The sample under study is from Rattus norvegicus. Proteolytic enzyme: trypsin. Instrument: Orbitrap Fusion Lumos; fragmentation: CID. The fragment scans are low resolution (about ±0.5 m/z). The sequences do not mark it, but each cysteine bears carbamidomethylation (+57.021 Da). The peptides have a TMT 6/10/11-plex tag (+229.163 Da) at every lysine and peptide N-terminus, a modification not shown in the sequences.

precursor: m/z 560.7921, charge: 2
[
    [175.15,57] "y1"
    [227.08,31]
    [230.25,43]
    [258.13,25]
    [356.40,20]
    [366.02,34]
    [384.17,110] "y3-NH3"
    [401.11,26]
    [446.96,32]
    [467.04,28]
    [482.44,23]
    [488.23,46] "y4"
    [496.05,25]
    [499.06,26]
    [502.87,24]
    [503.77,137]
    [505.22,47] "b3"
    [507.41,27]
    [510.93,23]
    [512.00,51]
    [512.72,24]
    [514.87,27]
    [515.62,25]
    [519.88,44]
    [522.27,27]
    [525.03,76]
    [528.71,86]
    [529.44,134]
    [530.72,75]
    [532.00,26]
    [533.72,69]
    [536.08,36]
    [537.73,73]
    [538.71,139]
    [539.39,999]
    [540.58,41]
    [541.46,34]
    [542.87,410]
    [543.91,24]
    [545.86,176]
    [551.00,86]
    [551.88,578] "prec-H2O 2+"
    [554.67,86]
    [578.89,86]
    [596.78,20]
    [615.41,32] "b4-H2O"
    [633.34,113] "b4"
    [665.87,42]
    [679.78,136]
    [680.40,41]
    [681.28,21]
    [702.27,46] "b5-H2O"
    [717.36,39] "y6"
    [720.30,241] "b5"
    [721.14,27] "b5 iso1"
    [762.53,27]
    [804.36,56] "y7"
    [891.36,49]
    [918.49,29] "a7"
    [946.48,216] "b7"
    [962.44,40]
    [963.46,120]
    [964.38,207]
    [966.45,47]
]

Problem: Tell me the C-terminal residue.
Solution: Arginine, i.e. R.

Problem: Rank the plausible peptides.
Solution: SSTQSPER
Estimated confidence: near certain, 99%

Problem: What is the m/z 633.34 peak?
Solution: The signal at m/z 633.34 is annotated b4: the first 4 residues (SSTQ), charge 1+.

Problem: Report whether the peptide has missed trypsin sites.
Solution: It has none.